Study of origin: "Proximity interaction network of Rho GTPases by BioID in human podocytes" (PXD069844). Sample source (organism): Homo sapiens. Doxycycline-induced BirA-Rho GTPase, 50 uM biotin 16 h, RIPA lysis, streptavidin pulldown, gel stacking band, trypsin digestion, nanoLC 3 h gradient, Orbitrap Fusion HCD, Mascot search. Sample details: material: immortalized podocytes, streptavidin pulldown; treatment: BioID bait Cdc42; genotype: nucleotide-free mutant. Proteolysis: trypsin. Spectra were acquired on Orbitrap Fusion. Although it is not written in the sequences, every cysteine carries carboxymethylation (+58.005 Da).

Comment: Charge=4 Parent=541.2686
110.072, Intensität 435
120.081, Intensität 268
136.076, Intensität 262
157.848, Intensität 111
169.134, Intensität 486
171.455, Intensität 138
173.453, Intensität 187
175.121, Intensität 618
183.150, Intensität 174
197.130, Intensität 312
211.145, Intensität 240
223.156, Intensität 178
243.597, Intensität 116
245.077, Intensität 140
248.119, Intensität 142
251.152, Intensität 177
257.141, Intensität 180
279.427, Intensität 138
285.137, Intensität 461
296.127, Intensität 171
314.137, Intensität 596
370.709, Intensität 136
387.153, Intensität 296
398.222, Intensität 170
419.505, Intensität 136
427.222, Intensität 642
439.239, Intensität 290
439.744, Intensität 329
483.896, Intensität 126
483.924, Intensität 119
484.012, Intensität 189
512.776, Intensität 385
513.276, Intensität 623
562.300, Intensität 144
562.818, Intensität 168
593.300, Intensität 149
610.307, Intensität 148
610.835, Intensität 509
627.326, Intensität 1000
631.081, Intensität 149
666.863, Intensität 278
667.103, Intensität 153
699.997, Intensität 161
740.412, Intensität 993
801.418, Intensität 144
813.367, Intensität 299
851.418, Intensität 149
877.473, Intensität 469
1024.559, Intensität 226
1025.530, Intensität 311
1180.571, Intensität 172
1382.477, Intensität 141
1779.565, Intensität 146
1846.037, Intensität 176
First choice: LPTDPSSDEPVFHISHIDR (near certain)
Modifications: none | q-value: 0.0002 | Species: Homo sapiens | Precursor neutral mass: 2161.045 Da | Residues the ladder does not order: L1-P2, T3-D4, P5-D8, P10-V11, S15-D18
Fragment annotation:
  110.072 imm H
  120.081 imm F
  169.134 internal-PV-28
  175.121 y(1)
  183.150 a(2)
  197.130 internal-PV
  211.145 b(2)
  223.156 internal-HI-28
  245.077 internal-DE
  251.152 internal-HI
  257.141 internal-FH-28
  285.137 internal-FH
  296.127 internal-PTD-18
  314.137 internal-PTD
  370.709 y(6)^2+
  387.153 internal-DPSS
  398.222 internal-FHI
  427.222 b(4)
  439.239 y(7)^2+
  512.776 y(8)^2+
  593.300 b(6)-18
  610.835 y(10)^2+
  627.326 y(5)
  740.412 y(6)
  813.367 b(8)
  877.473 y(7)